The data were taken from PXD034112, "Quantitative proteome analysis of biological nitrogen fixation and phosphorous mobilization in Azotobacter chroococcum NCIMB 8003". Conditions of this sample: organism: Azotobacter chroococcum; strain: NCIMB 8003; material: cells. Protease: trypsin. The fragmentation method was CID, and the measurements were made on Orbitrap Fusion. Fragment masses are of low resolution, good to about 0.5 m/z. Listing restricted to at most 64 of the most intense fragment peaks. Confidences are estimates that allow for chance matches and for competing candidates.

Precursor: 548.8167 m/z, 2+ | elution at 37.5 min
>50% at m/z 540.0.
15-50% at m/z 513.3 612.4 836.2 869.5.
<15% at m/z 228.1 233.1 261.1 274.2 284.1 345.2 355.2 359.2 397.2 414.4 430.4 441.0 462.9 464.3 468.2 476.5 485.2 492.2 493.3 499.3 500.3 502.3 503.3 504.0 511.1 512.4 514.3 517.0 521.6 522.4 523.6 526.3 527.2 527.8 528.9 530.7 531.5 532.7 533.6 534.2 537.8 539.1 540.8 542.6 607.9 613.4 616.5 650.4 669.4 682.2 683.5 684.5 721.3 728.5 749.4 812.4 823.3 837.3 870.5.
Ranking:
* INGEAPGVLAR: 99%
Mods: none
Elemental formula: C47H81N15O15
Calculated mass: 1095.6037 Da
Mass error: +13.8 ppm
Intensity explained: 45%
Bonds covered: 5 of 10
Identified fragments: y3+ at 359.2, b4-NH3+ at 397.2, b4+ at 414.4, b5-NH3+ at 468.2, b5+ at 485.2, precursor-H2O++ at 540.0, y6+ at 612.4, y6+ isotope at 613.4, y7+ at 683.5, y7+ isotope at 684.5, b8-NH3+ at 721.3, y8+ at 812.4, y9+ at 869.5, y9+ isotope at 870.5